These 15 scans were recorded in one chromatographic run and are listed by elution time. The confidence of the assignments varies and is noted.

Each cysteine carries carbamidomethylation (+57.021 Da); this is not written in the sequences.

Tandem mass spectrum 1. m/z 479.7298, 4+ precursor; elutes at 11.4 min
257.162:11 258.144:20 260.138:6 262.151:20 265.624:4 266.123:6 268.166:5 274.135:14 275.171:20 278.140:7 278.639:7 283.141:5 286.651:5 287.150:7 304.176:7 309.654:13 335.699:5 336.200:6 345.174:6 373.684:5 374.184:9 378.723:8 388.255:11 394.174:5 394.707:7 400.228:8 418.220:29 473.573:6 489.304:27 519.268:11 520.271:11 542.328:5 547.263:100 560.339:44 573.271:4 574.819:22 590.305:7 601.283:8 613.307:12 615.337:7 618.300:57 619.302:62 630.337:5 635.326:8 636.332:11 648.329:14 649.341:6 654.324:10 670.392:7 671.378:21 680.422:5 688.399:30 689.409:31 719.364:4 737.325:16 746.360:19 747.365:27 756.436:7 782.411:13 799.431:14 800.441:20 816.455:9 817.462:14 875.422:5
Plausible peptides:
  AKGSVSADHPDHAFYEGK, probability 0.60
Ions assigned: 737.325 is y13++ | 257.162 is b3
Likely co-fragmented peptide: RFNEAQQATIQK (3+, m/z 478.59): 275.171 is y2 | 304.176 is b2 | 388.255 is y3 | 418.220 is b3 | 489.304 is y4 | 547.263 is b4 | 560.339 is y5 | 618.300 is b5 | 688.399 is y6 | 746.360 is b6 | 816.455 is y7

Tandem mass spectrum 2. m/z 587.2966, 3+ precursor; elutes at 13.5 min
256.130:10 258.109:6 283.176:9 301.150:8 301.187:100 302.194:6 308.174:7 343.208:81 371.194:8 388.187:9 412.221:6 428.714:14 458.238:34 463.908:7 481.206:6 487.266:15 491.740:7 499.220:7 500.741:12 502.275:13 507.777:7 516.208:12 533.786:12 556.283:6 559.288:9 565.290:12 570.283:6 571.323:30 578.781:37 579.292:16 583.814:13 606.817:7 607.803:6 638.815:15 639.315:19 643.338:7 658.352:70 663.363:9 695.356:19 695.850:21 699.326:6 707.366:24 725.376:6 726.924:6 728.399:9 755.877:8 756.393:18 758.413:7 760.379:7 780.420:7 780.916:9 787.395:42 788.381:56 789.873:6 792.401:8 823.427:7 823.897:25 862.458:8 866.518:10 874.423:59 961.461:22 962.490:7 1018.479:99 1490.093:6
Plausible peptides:
  LAGEIM[Oxidation]DAANNRGNAVK, probability 0.90
Modified residues: oxidation on M6 | Cleavages seen: 7 of 16 | From protein: Small ribosomal subunit protein uS7 (rpsG, Q1D778) | Residues: 120-136 | Protein's organism: Myxococcus xanthus | Order not shown by the fragments: G3-E4, A8-N10, N11-K17
Ions assigned: 758.413 is y7 | 507.777 is y10++ | 565.290 is y11++ | 638.815 is y12++ | 695.356 is y13++ | 788.381 is y15++ | 823.897 is y16++ | 371.194 is b4 | 556.283 is y11-H2O++ | 639.315 is y12++ M+1
Likely co-fragmented peptide: GVGSSESIDPAR (2+, m/z 587.79): 301.150 is b4 | 343.208 is y3 | 388.187 is b5 | 458.238 is y4 | 571.323 is y5 | 658.352 is y6 | 787.395 is y7 | 874.423 is y8 | 961.461 is y9 | 1018.479 is y10

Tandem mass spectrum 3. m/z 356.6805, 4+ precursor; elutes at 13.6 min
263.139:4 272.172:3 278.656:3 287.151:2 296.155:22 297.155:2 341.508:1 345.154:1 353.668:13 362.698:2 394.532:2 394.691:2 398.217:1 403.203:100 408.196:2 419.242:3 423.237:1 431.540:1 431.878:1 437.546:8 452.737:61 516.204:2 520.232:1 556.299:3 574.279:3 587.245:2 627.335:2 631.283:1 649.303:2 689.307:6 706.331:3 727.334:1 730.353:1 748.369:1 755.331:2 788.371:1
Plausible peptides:
  LERDDAPAHFPR, probability 0.90
Modified residues: none | Cleavages seen: 8 of 11 | From protein: Peptidase homolog, M20 family (MXAN_0255, Q1DFN7) | Residues: 314-325 | Protein's organism: Myxococcus xanthus | Order not shown by the fragments: R3-D5, P11-R12
Ions assigned: 272.172 is y2 | 419.242 is y3 | 556.299 is y4 | 278.656 is y4++ | 627.335 is y5 | 362.698 is y6++ | 398.217 is y7++ | 394.532 is y10+++ | 437.546 is y11+++

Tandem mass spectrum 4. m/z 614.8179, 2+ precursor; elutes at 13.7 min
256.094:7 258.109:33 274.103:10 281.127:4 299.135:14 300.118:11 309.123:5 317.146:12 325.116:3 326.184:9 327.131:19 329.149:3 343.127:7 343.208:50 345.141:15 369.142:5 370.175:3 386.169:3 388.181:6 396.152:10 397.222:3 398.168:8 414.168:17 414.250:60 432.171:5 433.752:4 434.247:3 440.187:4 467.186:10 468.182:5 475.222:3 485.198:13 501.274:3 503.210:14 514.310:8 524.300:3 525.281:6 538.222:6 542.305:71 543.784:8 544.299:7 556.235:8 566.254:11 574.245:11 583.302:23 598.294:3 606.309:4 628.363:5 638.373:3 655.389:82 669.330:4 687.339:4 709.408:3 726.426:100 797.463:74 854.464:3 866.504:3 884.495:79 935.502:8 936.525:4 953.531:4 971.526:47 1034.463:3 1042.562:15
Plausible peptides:
  ADASSAALQAPAR, probability 0.99
Modified residues: none | Cleavages seen: 9 of 12 | From protein: Cobalt-zinc-cadmium resistance protein (MXAN_7438, Q1CVN0) | Residues: 56-68 | Protein's organism: Myxococcus xanthus | Order not shown by the fragments: A1-D2, P11-R13
Ions assigned: 343.208 is y3 | 414.250 is y4 | 542.305 is y5 | 655.389 is y6 | 726.426 is y7 | 797.463 is y8 | 884.495 is y9 | 971.526 is y10 | 1042.562 is y11 | 258.109 is b3 | 345.141 is b4 | 432.171 is b5 | 503.210 is b6 | 574.245 is b7 | 326.184 is y3-NH3 | 397.222 is y4-NH3 | 525.281 is y5-NH3 | 327.131 is b4-H2O | 485.198 is b6-H2O | 556.235 is b7-H2O | 317.146 is a4 | 606.309 is precursor-NH3++ | 256.094 is internal DAS-H2O | 274.103 is internal DAS

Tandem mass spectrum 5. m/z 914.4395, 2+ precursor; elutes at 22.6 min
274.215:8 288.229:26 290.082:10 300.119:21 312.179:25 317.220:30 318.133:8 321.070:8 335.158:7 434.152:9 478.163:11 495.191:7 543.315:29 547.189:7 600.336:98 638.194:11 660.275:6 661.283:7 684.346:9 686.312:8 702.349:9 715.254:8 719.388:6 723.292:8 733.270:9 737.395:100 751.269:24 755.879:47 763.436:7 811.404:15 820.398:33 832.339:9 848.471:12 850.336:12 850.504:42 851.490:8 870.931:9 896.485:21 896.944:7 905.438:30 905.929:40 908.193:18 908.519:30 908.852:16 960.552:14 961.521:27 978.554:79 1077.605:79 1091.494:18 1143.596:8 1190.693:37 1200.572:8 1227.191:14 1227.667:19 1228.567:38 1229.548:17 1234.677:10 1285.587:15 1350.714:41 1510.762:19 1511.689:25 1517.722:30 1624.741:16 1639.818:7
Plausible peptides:
  STECCLVQIHGPELGK, probability 0.99
Modified residues: only the fixed ones | Cleavages seen: 12 of 15 | From protein: diguanylate cyclase (MXAN_1525, Q1DC46) | Residues: 82-97 | Protein's organism: Myxococcus xanthus | Order not shown by the fragments: Q8-I9, P12-E13, G15-K16
Ions assigned: 317.220 is y3 | 543.315 is y5 | 600.336 is y6 | 737.395 is y7 | 978.554 is y9 | 1077.605 is y10 | 1190.693 is y11 | 1350.714 is y12 | 1510.762 is y13 | 755.879 is y13++ | 1639.818 is y14 | 820.398 is y14++ | 870.931 is y15++ | 318.133 is b3 | 478.163 is b4 | 638.194 is b5 | 751.269 is b6 | 850.336 is b7 | 1091.494 is b9 | 1228.567 is b10 | 1285.587 is b11 | 1511.689 is b13 | 1624.741 is b14 | 719.388 is y7-H2O | 961.521 is y9-NH3 | 811.404 is y14-H2O++ | 300.119 is b3-H2O | 733.270 is b6-H2O | 832.339 is b7-H2O | 905.438 is precursor-H2O++ | 905.929 is precursor-NH3++ | 290.082 is internal EC | 321.070 is internal CC | 434.152 is internal CCL

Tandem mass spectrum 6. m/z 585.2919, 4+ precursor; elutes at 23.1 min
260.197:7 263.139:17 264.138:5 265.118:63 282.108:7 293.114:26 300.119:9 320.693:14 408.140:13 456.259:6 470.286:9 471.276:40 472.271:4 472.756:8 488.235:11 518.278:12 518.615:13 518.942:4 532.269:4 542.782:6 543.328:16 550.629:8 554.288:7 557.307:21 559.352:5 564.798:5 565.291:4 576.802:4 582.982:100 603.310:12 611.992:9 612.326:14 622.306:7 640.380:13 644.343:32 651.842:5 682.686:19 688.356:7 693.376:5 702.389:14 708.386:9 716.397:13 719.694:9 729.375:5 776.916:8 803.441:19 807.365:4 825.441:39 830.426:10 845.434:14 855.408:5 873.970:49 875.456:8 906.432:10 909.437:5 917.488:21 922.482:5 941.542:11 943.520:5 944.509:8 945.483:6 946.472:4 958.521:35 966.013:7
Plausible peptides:
  YEDPSPPHLIRDDYPPALSR, probability 0.99
Modified residues: none | Cleavages seen: 11 of 19 | From protein: non-specific serine/threonine protein kinase (MXAN_2596, Q1D958) | Residues: 259-278 | Protein's organism: Myxococcus xanthus | Order not shown by the fragments: Y1-E2, I10-D13, P16-R20
Ions assigned: 543.328 is y5 | 640.380 is y6 | 320.693 is y6++ | 803.441 is y7 | 651.842 is y11++ | 708.386 is y12++ | 776.916 is y13++ | 518.278 is y13+++ | 825.441 is y14++ | 550.629 is y14+++ | 873.970 is y15++ | 582.982 is y15+++ | 917.488 is y16++ | 611.992 is y16+++ | 966.013 is y17++ | 644.343 is y17+++ | 682.686 is y18+++ | 293.114 is b2 | 408.140 is b3 | 265.118 is a2 | 282.108 is internal DPS-H2O | 300.119 is internal DPS | 518.615 is y13+++ M+1 | 612.326 is y16+++ M+1

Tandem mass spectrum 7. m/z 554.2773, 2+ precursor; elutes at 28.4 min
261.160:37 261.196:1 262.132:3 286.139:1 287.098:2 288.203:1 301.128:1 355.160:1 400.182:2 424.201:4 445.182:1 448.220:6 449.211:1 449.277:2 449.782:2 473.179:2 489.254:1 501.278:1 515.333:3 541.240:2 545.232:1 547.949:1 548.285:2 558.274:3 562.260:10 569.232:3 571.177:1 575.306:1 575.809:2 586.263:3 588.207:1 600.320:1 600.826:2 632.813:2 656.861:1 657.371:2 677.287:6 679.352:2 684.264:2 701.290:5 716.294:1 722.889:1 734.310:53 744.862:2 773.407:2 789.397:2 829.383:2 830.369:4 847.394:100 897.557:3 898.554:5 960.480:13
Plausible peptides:
  FLLGDNWDK, probability 0.99
Modified residues: none | Cleavages seen: 6 of 8 | From protein: Toluene tolerance protein (MXAN_6518, Q1CY82) | Residues: 59-67 | Protein's organism: Myxococcus xanthus | Order not shown by the fragments: W7-K9
Ions assigned: 448.220 is y3 | 562.260 is y4 | 677.287 is y5 | 734.310 is y6 | 847.394 is y7 | 424.201 is y7++ | 960.480 is y8 | 261.160 is b2 | 545.232 is y4-NH3 | 716.294 is y6-H2O | 830.369 is y7-NH3 | 829.383 is b7-NH3 | 286.139 is internal LGD | 287.098 is internal GDN | 301.128 is internal NW | 400.182 is internal LGDN | 473.179 is internal GDNW

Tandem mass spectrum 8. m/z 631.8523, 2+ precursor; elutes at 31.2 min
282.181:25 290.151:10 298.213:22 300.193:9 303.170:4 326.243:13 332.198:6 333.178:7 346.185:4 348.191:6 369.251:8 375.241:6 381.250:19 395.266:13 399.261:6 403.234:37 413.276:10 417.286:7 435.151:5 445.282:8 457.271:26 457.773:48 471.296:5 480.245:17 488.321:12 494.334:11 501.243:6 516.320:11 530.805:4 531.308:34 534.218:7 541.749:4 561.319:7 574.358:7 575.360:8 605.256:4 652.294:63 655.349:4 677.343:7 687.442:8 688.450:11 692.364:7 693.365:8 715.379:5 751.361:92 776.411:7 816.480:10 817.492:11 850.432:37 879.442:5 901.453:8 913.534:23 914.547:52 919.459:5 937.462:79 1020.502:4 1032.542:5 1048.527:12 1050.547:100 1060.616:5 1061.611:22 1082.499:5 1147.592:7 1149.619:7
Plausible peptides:
  LVLSVVGDFDAK, probability 0.99
Modified residues: none | Cleavages seen: 8 of 11 | From protein: Peptidase, M16 (Pitrilysin) family (MXAN_0792, Q1DE68) | Residues: 230-241 | Protein's organism: Myxococcus xanthus | Order not shown by the fragments: G7-D8, D10-K12
Ions assigned: 333.178 is y3 | 480.245 is y4 | 652.294 is y6 | 751.361 is y7 | 850.432 is y8 | 937.462 is y9 | 1050.547 is y10 | 1149.619 is y11 | 326.243 is b3 | 413.276 is b4 | 919.459 is y9-H2O | 1032.542 is y10-H2O | 395.266 is b4-H2O | 494.334 is b5-H2O | 282.181 is internal VLS-H2O | 300.193 is internal VLS | 399.261 is internal VLSV | 435.151 is internal GDFD
Likely co-fragmented peptide: TVFPEISVQLK (2+, m/z 630.86): 348.191 is b3 | 574.358 is y5 | 687.442 is y6 | 816.480 is y7 | 913.534 is y8

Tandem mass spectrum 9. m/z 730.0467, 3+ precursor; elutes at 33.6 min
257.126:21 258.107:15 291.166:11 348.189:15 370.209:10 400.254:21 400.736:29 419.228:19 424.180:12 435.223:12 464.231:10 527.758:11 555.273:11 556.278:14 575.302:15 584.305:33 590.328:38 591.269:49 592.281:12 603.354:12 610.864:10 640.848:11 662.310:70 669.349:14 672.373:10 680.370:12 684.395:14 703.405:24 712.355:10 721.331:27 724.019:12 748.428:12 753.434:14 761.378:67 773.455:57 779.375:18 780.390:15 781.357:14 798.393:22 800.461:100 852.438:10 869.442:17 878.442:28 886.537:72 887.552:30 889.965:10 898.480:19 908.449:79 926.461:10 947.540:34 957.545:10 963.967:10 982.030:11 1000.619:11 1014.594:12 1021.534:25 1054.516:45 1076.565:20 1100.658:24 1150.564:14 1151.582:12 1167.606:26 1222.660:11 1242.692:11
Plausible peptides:
  QLQEGLEAGQLLFVAGDAGSGK, probability 0.98
Modified residues: none | Cleavages seen: 15 of 21 | From protein: Bacterial transcriptional activator domain-containing protein (MXAN_3497, Q1D6N2) | Residues: 292-313 | Protein's organism: Myxococcus xanthus | Order not shown by the fragments: Q1-Q3, E4-G5, G16-D17, S20-K22
Ions assigned: 291.166 is y3 | 348.189 is y4 | 419.228 is y5 | 591.269 is y7 | 662.310 is y8 | 761.378 is y9 | 908.449 is y10 | 1021.534 is y11 | 370.209 is b3 | 556.278 is b5 | 669.349 is b6 | 798.393 is b7 | 869.442 is b8 | 926.461 is b9 | 1054.516 is b10 | 1167.606 is b11 | 780.390 is b7-H2O | 1150.564 is b11-NH3 | 257.126 is internal AGQ | 258.107 is internal EAG

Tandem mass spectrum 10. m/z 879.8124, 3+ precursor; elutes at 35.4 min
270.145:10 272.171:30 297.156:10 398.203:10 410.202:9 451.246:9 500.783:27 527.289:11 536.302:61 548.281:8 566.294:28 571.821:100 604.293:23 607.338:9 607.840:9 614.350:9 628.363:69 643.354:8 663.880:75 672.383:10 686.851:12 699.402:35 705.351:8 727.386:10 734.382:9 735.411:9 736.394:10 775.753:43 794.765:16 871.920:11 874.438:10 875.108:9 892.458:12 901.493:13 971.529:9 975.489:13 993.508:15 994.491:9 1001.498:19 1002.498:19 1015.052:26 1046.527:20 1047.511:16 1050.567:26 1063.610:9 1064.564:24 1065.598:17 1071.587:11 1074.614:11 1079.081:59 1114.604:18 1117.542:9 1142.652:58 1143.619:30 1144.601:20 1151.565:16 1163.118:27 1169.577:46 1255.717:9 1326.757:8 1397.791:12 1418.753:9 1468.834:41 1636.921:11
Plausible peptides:
  RMTGLLTQVAALAAAPAPAQTPASATAS, probability 0.90
Modified residues: none | Cleavages seen: 11 of 27 | From protein: Chaperone protein HtpG (htpG, Q1CZI7) | Residues: 627-654 | Protein's organism: Myxococcus xanthus | Order not shown by the fragments: R1-L6, T7-Q8, P16-A17, P18-T21, P22-S28
Ions assigned: 604.293 is y7 | 1001.498 is y11 | 1169.577 is y13 | 672.383 is b6 | 901.493 is b8 | 451.246 is b8++ | 500.783 is b9++ | 1071.587 is b10 | 536.302 is b10++ | 571.821 is b11++ | 1255.717 is b12 | 628.363 is b12++ | 1326.757 is b13 | 663.880 is b13++ | 1397.791 is b14 | 699.402 is b14++ | 1468.834 is b15 | 1636.921 is b17 | 1151.565 is y13-H2O | 270.145 is internal TPA | 297.156 is internal PAQ | 398.203 is internal PAQT | 566.294 is internal PAPAQT | 1002.498 is y11 M+1

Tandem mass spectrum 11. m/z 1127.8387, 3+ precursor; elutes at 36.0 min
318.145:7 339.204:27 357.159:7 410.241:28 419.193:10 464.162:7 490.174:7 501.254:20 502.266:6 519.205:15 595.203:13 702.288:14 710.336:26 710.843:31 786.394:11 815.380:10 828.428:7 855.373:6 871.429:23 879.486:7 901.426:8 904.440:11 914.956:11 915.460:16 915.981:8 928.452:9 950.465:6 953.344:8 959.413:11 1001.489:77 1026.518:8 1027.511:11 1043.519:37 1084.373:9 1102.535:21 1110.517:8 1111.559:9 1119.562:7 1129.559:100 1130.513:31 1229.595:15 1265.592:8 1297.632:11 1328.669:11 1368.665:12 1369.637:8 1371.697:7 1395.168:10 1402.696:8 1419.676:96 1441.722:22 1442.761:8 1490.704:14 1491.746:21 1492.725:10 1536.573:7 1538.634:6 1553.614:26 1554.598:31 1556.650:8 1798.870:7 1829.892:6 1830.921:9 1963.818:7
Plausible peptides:
  MMSGGMPGM[Oxidation]GMPMQLPQIAPGYTPPMGQAAMAK, probability 0.65
  MMSGGMPGMGM[Oxidation]PMQLPQIAPGYTPPMGQAAMAK, probability 0.20
The fragments leave the site open.
From protein: Signal recognition particle protein (ffh, Q1D2W0) | Residues: 477-509 | Protein's organism: Myxococcus xanthus
Ions assigned (best match): 904.440 is y9 | 1001.489 is y10 | 501.254 is y10++ | 1102.535 is y11 | 1265.592 is y12 | 1419.676 is y14 | 710.336 is y14++ | 1490.704 is y15 | 914.956 is y18++ | 464.162 is b5 | 595.203 is b6 | 953.344 is b10 | 1084.373 is b11 | 1553.614 is b15 | 1026.518 is y20-H2O++ | 1536.573 is b15-NH3 | 318.145 is internal PGY | 339.204 is internal QLP | 357.159 is internal PMQ | 410.241 is internal PQIA | 419.193 is internal PGYT | 710.843 is y14++ M+1 | 915.460 is y18++ M+1

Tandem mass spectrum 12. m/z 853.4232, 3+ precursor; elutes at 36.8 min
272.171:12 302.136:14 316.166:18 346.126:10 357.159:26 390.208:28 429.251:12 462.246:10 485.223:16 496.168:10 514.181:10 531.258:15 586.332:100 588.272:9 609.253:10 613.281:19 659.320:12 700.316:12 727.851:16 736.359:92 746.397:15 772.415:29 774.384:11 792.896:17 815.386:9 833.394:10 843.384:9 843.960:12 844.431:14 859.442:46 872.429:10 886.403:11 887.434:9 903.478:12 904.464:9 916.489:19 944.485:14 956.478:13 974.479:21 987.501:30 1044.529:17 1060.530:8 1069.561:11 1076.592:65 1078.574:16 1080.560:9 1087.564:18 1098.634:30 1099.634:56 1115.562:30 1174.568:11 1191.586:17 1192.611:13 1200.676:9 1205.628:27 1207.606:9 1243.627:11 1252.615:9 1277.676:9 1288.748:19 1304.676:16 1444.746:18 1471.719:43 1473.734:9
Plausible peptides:
  ISIEDTPFAIPMQQQSWPVSQR, probability 0.90
Modified residues: none | Cleavages seen: 10 of 21 | From protein: Polyketide synthase (MXAN_4527, Q1D3S8) | Residues: 2221-2242 | Protein's organism: Myxococcus xanthus | Order not shown by the fragments: I1-T6, P7-A9, P11-M12, P18-V19, S20-R22
Ions assigned: 390.208 is y3 | 586.332 is y5 | 772.415 is y6 | 859.442 is y7 | 987.501 is y8 | 1115.562 is y9 | 1243.627 is y10 | 1471.719 is y12 | 736.359 is y12++ | 792.896 is y13++ | 659.320 is b6 | 974.479 is b9 | 1087.564 is b10 | 727.851 is y12-NH3++ | 956.478 is b9-H2O | 1069.561 is b10-H2O | 316.166 is internal PFA | 346.126 is internal EDT | 357.159 is internal PMQ | 429.251 is internal PFAI | 613.281 is internal PMQQQ

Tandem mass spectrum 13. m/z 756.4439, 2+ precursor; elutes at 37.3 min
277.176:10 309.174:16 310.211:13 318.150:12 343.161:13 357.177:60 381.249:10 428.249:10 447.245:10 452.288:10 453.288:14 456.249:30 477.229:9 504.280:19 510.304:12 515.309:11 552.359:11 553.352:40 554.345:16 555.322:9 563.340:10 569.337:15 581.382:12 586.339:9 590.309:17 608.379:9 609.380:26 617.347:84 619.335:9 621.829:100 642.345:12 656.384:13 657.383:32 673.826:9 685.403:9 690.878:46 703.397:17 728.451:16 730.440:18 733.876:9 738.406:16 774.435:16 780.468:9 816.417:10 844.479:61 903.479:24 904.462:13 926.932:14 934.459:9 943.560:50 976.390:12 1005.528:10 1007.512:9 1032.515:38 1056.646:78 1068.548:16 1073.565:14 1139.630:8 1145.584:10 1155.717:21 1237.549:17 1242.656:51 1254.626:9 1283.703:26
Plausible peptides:
  LDQVLVNLLTNAAK, probability 0.90
Modified residues: none | Cleavages seen: 6 of 13 | From protein: histidine kinase (MXAN_0720, Q1DED5) | Residues: 748-761 | Protein's organism: Myxococcus xanthus | Order not shown by the fragments: L1-Q3, T10-K14
Ions assigned: 504.280 is y5 | 730.440 is y7 | 844.479 is y8 | 943.560 is y9 | 1056.646 is y10 | 1155.717 is y11 | 357.177 is b3 | 456.249 is b4 | 569.337 is b5 | 428.249 is a4 | 343.161 is internal DQV
Likely co-fragmented peptide: LGVPLEEALINMGR (2+, m/z 756.41): 477.229 is y4 | 590.309 is y5 | 703.397 is y6 | 738.406 is b7 | 774.435 is y7 | 903.479 is y8 | 1032.515 is y9 | 1242.656 is y11

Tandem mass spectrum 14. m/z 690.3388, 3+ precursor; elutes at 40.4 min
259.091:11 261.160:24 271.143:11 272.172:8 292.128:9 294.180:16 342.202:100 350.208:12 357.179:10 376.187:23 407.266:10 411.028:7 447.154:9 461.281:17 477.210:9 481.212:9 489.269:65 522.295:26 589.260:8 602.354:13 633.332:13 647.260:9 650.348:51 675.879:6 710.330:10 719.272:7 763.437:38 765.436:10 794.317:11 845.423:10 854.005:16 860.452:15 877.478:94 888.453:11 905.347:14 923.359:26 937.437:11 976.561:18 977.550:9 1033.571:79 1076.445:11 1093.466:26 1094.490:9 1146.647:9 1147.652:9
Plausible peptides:
  GFSGQGMEEIGVNLQDLFK, probability 0.99
Modified residues: none | Cleavages seen: 12 of 18 | From protein: ATP-dependent protease ATPase subunit HslU (hslU, Q1D801) | Residues: 198-216 | Protein's organism: Myxococcus xanthus | Order not shown by the fragments: G1-S3, G4-Q5, G6-E8, F18-K19
Ions assigned: 294.180 is y2 | 407.266 is y3 | 522.295 is y4 | 650.348 is y5 | 763.437 is y6 | 877.478 is y7 | 976.561 is y8 | 1033.571 is y9 | 1146.647 is y10 | 292.128 is b3 | 477.210 is b5 | 794.317 is b8 | 923.359 is b9 | 1093.466 is b11 | 633.332 is y5-NH3 | 860.452 is y7-NH3 | 647.260 is b7-H2O | 905.347 is b9-H2O | 1076.445 is b11-NH3 | 259.091 is internal EE | 261.160 is internal LF | 271.143 is internal GVN | 357.179 is internal LQD | 376.187 is internal DLF | 447.154 is internal GMEE | 1147.652 is y10 M+1

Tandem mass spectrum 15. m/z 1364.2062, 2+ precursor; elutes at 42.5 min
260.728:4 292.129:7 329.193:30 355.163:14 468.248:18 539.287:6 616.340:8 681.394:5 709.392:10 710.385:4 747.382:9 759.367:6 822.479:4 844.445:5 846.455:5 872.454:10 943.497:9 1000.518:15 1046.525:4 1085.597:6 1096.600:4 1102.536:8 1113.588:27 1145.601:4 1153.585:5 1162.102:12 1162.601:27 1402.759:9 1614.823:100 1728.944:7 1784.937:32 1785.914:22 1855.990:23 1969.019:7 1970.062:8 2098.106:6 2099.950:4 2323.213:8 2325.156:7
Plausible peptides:
  AGYLPQEIAGLPDGTVVEAVMSTVPGR, probability 0.99
Modified residues: none | Cleavages seen: 15 of 26 | From protein: Probable ATP-binding protein YbiT (MXAN_3339, Q1D735) | Residues: 68-94 | Protein's organism: Myxococcus xanthus | Order not shown by the fragments: A1-Y3, P5-Q6, P12-D13, G14-V16, E18-A19, S22-V24, P25-R27
Ions assigned: 329.193 is y3 | 616.340 is y6 | 747.382 is y7 | 846.455 is y8 | 1046.525 is y10 | 1145.601 is y11 | 1402.759 is y14 | 1614.823 is y16 | 1784.937 is y18 | 1855.990 is y19 | 1969.019 is y20 | 2098.106 is y21 | 2323.213 is y23 | 1162.102 is y23++ | 292.129 is b3 | 759.367 is b7 | 872.454 is b8 | 943.497 is b9 | 1000.518 is b10 | 1113.588 is b11 | 1153.585 is y23-NH3++ | 1085.597 is a11 | 355.163 is internal PQE | 468.248 is internal LPQE | 539.287 is internal PQEIA | 1162.601 is y23++ M+1

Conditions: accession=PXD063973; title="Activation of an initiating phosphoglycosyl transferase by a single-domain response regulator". In terms of species, the sample is from Myxococcus xanthus DK 1622. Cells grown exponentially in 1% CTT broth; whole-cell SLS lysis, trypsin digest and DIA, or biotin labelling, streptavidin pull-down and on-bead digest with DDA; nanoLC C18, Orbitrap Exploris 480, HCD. The sample: strain: DK1622 background; material: cells. Cleaved with trypsin. Acquisition details: instrument Orbitrap Exploris 480, fragmentation HCD.